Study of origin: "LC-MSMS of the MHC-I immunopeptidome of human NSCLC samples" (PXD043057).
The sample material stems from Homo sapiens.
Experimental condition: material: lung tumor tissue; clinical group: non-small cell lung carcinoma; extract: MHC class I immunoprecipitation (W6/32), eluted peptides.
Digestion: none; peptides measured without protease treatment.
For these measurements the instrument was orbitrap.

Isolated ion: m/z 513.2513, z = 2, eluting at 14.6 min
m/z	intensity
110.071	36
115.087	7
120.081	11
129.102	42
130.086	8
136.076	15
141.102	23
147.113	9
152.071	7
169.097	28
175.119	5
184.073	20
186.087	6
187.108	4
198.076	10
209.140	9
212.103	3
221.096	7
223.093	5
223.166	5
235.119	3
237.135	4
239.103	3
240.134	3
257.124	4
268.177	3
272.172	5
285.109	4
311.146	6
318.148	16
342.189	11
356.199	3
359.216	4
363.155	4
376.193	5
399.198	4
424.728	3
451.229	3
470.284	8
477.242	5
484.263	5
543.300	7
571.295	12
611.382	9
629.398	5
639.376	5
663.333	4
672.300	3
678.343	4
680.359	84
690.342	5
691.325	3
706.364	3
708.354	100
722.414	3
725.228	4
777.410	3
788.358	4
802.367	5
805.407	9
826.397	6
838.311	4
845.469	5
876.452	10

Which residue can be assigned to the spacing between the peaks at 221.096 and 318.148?
With a residue mass of 97.053, proline (P) matches the gap of 97.052.

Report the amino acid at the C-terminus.
It is methionine (M).

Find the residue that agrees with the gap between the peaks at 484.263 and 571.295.
Peak-to-peak difference 87.032; matches serine (S), residue mass 87.032.

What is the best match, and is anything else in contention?
- AQQRSHPAM (99%)

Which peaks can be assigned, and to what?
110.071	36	Imm-H
115.087	7	none
120.081	11	none
129.102	42	none
130.086	8	none
136.076	15	none
141.102	23	none
147.113	9	none
152.071	7	none
169.097	28	none
175.119	5	none
184.073	20	none
186.087	6	none
187.108	4	none
198.076	10	none
209.140	9	none
212.103	3	none
221.096	7	y2
223.093	5	none
223.166	5	none
235.119	3	none
237.135	4	none
239.103	3	none
240.134	3	none
257.124	4	none
268.177	3	none
272.172	5	none
285.109	4	none
311.146	6	none
318.148	16	y3
342.189	11	none
356.199	3	none
359.216	4	none
363.155	4	none
376.193	5	none
399.198	4	none
424.728	3	none
451.229	3	none
470.284	8	none
477.242	5	none
484.263	5	b4
543.300	7	a5
571.295	12	b5
611.382	9	none
629.398	5	none
639.376	5	none
663.333	4	none
672.300	3	none
678.343	4	none
680.359	84	a6
690.342	5	b6-H2O
691.325	3	b6-NH3
706.364	3	none
708.354	100	b6
722.414	3	none
725.228	4	none
777.410	3	a7
788.358	4	none
802.367	5	none
805.407	9	b7
826.397	6	y7
838.311	4	none
845.469	5	none
876.452	10	b8